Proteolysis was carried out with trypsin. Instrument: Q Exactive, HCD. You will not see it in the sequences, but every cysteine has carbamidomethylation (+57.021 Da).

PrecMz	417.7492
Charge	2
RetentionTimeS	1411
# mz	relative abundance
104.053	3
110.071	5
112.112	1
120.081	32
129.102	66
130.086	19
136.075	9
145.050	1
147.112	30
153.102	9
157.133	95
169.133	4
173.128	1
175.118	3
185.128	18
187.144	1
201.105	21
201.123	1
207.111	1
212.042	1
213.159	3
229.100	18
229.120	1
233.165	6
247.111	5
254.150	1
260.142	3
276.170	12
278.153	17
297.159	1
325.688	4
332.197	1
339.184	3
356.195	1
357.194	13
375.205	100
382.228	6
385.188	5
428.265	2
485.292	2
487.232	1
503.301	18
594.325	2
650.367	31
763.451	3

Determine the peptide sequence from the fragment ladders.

The precursor is at m/z 417.7492, its charge is 2+, and its neutral mass is 833.484 Da.

y series, read from the C-terminus, starting from water plus a proton (19.018):
y1 147.112: +128.094 = K
y2 278.153: +131.041 = M
y3 375.205: +97.052 = P
y4 503.301: +128.096 = K
y5 650.367: +147.066 = F
y6 763.451: +113.084 = L/I
The whole peptide (MH+) lies 71.04 above the last y ion, matching A

b series from the N-terminal end, starting value H+ (1.007):
b2 185.128: +184.121 = tentatively A + L/I, order unknown
b3 332.197: +147.069 = F

The matching peptide is ALFKPMK; 833.483 Da is its calculated mass. The ladders do not distinguish L from I.

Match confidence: 99%
Annotation: immonium M (104.053) | immonium F (120.081) | y1-H2O+ (129.102) | y1-NH3+ (130.086) | y1+ (147.112) | a2+ (157.133) | b2+ (185.128) | int. PM-CO (201.105) | int. PM (229.100) | y2-H2O+ (260.142) | int. FK (276.170) | y2+ (278.153) | y5++ (325.688) | b3+ (332.197) | y3-H2O+ (357.194) | y3+ (375.205) | y6++ (382.228) | y4-H2O+ (485.292) | y4+ (503.301) | y5+ (650.367) | y6+ (763.451)